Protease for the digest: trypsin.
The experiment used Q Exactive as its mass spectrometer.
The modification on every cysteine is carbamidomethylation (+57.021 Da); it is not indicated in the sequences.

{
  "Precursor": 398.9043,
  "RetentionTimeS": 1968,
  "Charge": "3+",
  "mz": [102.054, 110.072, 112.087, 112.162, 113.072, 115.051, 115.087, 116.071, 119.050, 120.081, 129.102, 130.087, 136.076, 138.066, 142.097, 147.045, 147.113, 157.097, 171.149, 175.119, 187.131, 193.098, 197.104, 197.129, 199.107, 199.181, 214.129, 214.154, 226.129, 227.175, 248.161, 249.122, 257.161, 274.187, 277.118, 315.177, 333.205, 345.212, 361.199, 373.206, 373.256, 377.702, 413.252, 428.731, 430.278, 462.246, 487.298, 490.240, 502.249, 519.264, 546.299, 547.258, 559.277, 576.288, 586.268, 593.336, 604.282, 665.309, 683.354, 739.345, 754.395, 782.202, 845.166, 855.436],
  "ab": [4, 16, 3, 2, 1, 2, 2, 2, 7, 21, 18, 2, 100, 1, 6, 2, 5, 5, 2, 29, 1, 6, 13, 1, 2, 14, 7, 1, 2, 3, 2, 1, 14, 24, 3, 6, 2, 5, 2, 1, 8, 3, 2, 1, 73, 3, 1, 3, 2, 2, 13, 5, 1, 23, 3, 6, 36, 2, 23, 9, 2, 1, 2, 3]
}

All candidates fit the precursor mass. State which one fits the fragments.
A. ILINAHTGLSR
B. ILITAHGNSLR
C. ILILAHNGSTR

B - ILITAHGNSLR. Matching the b and y ions to the spectrum gives 3 for A, 7 for B and 3 for C.

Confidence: confident, 99%
Peak annotations:
mz,ion
110.07,Imm-H
112.09,Imm-R-NH3
175.12,y1
199.18,a2
227.18,b2
377.70,y7(2+)
546.30,y5
683.35,y6
754.40,y7
855.44,y8
Likely also present: GRFEGGYGVVR, 3+, precursor 399.54. Ions: b2 214.13, y2 274.19, b3 361.20, y3 373.26, y4 430.28, b4 490.24, b5 547.26, y5 593.34, b6 604.28